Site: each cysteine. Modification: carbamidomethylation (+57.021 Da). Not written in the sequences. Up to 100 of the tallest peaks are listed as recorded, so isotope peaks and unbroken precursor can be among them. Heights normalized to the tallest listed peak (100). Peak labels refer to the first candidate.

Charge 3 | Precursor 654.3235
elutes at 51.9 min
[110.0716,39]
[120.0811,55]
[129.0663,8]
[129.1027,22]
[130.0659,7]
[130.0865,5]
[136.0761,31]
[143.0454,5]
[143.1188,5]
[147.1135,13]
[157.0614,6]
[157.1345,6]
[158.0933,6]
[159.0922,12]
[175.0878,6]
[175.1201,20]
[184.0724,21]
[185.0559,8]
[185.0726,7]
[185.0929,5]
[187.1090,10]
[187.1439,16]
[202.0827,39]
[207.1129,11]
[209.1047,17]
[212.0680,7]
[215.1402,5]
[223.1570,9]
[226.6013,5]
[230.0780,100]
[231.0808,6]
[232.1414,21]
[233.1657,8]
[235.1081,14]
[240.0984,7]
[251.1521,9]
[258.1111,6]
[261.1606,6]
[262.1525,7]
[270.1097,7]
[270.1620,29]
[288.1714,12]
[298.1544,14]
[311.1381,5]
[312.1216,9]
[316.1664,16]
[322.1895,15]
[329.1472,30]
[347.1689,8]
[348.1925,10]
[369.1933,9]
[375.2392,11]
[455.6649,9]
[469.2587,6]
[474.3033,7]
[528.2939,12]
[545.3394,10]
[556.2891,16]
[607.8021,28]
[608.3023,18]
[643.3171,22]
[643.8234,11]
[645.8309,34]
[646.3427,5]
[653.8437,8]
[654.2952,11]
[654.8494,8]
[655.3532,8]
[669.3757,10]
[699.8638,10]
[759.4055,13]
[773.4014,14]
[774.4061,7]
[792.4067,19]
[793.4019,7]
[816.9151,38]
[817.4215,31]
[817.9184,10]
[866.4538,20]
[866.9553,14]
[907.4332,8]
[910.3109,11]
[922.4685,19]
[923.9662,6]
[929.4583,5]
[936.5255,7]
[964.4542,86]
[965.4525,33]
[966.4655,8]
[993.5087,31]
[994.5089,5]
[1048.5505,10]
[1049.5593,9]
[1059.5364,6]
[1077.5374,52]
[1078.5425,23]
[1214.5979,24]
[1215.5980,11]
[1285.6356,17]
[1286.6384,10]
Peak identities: {"175.1201": "y1 +R", "262.1525": "y2 +S", "375.2392": "y3 +L", "474.3033": "y4 +V", "545.3394": "y5 +A", "792.4067": "y7 +SC", "907.4332": "y8 +D", "964.4542": "y9 +G", "1077.5374": "y10 +I", "1214.5979": "y11 +H", "607.8021": "y11++", "1285.6356": "y12 +A", "643.3171": "y12++", "699.8638": "y13++ +I", "773.4014": "y14++ +F", "816.9151": "y15++ +S", "866.4538": "y16++ +V", "923.9662": "y17++ +D", "230.0780": "b2 +ND", "329.1472": "b3 +V", "158.0933": "y1-NH3", "1059.5364": "y10-H2O", "212.0680": "b2-H2O", "311.1381": "b3-H2O", "312.1216": "b3-NH3", "202.0827": "a2", "187.1090": "int(VS)", "207.1129": "int(SF-CO)", "209.1047": "int(AH)", "223.1570": "int(HI-CO)", "233.1657": "int(FI-CO)", "235.1081": "int(SF)", "251.1521": "int(HI)", "261.1606": "int(FI)", "322.1895": "int(IAH)", "348.1925": "int(SFI)", "469.2587": "int(FIAH)", "110.0716": "imm(H)", "120.0811": "imm(F)", "231.0808": "b2 isotope", "608.3023": "y11++ isotope", "643.8234": "y12++ isotope", "817.4215": "y15++ isotope", "817.9184": "y15++ 2nd isotope", "866.9553": "y16++ isotope", "965.4525": "y9 isotope", "1078.5425": "y10 isotope", "1215.5980": "y11 isotope", "1286.6384": "y12 isotope"}
Call: NDVSFIAHIGDSCAVLSR
Confidence: 0.99
Alternatives: -
PTMs: only the fixed ones; Formula: C83H133N25O28S; Intensity explained: 63%; Cleavages seen: 16 of 17; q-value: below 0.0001

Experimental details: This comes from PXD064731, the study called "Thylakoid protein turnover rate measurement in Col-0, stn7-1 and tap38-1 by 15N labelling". The sample material stems from Arabidopsis thaliana. Recorded for this sample: strain: Col-0; genotype: wild type; treatment: 15N metabolic labelling. The enzyme used for digestion was trypsin. Setup: Orbitrap Exploris 240, HCD.